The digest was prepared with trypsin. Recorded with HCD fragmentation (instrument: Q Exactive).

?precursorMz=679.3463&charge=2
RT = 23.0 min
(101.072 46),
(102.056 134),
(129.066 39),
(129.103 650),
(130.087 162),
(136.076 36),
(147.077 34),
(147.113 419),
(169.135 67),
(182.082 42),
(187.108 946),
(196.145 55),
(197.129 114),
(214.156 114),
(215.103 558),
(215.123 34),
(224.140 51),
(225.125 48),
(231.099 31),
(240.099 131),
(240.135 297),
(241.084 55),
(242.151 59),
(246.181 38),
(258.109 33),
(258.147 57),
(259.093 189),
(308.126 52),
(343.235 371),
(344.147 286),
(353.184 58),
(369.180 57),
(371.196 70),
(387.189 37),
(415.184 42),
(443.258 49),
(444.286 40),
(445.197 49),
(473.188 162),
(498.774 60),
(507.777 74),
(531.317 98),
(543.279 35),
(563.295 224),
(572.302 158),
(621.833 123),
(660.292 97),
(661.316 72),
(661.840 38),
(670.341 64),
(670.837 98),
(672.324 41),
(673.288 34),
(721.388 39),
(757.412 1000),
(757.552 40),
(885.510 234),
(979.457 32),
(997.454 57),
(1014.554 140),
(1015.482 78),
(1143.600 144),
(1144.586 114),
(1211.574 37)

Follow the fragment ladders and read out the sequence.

The precursor m/z of 679.3463 at charge 2+ translates to a neutral mass of 1356.678 Da.

y ladder as read from the C-terminus, with water plus a proton (19.018) as the base:
y1 147.113: +128.095 = K
y2 246.181: +99.068 = V
y3 343.235: +97.054 = P
y4 444.286: +101.051 = T
y5 531.317: +87.031 = S
y7 757.412: +226.095 = tentatively E + P, order unknown
y8 885.510: +128.098 = K
y9 1014.554: +129.044 = E
y10 1143.600: +129.046 = E
End of the y ladder to MH+: 214.09 = tentatively D + V, order unknown

b fragments, read from the N-terminus, starting with one proton (1.007):
b2 215.103: +214.096 = tentatively D + V, order unknown
b3 344.147: +129.044 = E
b4 473.188: +129.041 = E
b 1211.574: +738.386 = unidentified residues
From the last b ion to the whole peptide (MH+, less water): 128.10 = K

The steps fix [214.096 Da]EEK[226.095 Da]STPVK, where a mass stands for residues that they leave open.

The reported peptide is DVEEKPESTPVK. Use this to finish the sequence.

214.096 = DV (calculated 214.095)
226.095 = PE (calculated 226.095)
The peptide's calculated mass is 1356.677 Da.

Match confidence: 0.99
Peak identities: E immonium 102.06; y1-H2O 129.10; y1-NH3 130.09; y1 147.11; int(PV-CO) 169.14; a2 187.11; int(PV) 197.13; b2 215.10; int(EE-CO) 231.10; int(EK-H2O) 240.14; int(EE-H2O) 241.08; y2 246.18; int(EK) 258.15; int(EE) 259.09; y3 343.24; b3 344.15; int(EEK-H2O) 369.18; int(EEK) 387.19; int(PEST) 415.18; y8++ 443.26; y4 444.29; a4 445.20; b4 473.19; y9-H2O++ 498.77; y9++ 507.78; y5 531.32; y10-H2O++ 563.30; y10++ 572.30; y11++ 621.83; prec-H2O++ 670.34; prec-NH3++ 670.84; y7 757.41; y8 885.51; b9-H2O 997.45; y9 1014.55; y10 1143.60; b11 1211.57